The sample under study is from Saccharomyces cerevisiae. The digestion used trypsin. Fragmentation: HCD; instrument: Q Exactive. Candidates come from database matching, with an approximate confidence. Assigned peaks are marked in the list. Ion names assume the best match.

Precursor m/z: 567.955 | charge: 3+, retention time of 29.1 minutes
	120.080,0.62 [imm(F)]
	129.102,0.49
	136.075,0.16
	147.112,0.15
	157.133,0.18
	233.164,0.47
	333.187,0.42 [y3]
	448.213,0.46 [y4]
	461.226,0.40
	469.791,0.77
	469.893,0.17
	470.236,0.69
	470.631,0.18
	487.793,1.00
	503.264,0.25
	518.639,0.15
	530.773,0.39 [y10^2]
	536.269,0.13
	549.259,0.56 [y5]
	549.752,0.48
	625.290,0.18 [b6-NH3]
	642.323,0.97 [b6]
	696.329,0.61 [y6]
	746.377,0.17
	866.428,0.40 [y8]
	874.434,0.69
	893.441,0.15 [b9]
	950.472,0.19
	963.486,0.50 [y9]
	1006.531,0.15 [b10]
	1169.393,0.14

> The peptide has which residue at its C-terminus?
Arginine, i.e. R.

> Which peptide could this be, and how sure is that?
KPTSNNPPGIFTN[+0.9840]GTR
Confidence in the match: secure, 99%
Alternatives: none

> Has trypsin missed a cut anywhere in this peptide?
Zero.

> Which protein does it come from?
UBP3-associated protein BRE5 (BRE5, P53741), residues 489 to 504.

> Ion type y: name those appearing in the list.
y3, y4, y5, y6, y8, y9 and y10.

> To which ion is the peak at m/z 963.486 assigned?
It is y9 at m/z 963.486: the last 9 residues (PGIFTNGTR), charge 1+.